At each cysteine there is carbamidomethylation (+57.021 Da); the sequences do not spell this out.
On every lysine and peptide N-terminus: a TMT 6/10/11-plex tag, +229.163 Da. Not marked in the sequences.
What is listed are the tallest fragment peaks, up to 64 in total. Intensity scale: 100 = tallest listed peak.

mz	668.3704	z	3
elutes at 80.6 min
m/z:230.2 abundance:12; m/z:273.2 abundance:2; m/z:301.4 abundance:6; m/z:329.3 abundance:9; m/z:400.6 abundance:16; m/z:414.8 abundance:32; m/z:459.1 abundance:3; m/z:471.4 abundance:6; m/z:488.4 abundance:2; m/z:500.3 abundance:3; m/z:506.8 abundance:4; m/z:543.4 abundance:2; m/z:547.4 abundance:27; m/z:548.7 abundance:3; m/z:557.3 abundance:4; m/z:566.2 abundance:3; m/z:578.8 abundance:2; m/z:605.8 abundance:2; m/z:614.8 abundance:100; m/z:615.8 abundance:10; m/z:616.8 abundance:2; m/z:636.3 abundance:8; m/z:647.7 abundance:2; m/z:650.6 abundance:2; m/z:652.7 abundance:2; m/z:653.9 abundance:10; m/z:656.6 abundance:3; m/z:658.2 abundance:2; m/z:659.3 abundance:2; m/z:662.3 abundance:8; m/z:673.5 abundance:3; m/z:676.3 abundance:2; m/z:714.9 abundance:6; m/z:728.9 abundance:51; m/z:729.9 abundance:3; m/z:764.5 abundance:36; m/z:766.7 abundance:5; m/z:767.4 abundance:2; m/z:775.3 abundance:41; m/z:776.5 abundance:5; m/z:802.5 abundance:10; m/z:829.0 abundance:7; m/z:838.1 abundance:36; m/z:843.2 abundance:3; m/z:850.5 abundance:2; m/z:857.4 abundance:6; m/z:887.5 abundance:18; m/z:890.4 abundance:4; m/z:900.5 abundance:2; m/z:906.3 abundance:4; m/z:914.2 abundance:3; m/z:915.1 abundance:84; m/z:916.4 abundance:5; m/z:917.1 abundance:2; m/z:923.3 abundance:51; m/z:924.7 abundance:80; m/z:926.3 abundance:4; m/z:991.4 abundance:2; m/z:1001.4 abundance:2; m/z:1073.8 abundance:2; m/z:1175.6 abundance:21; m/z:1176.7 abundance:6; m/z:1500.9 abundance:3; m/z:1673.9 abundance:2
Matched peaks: 301.4 a1, 329.3 b1, 400.6 b2, 414.8 b4++, 471.4 b3, 547.4 y4, 548.7 b7-H2O++, 557.3 b7++, 614.8 b8++, 662.3 precursor-H2O+++, 728.9 b10++, 764.5 b11++, 775.3 y6, 776.5 y6 isotope, 802.5 y12++, 838.1 y13++, 890.4 y7, 906.3 b13-H2O++, 915.1 b13++, 991.4 y8, 1175.6 y10, 1176.7 y10 isotope
Likeliest peptide: VAAKPSTDVEAWDR, 99%
Theoretical neutral mass: 2002.0889 Da | Mass error: +0.2 ppm | Explained intensity: 64% | Cleavages seen: 10 of 13 | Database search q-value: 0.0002 | Protein match: Uncharacterized protein (PAPYR_11318, A0ABQ8U5T1) | Observed mass: 2002.089 Da | Residues whose order the peaks leave open: P5-S6, V9-E10, W12-D13

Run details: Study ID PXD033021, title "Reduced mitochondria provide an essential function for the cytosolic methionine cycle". The sample material stems from Paratrimastix pyriformis. Recorded for this sample: material: cells; tmt channels: differential centrifugation subcellular fractions (LOPIT). Peptides were produced with trypsin as the protease. Mass spectrometer Orbitrap Fusion, fragmentation CID. Expect fragment mass errors of up to 0.5 m/z.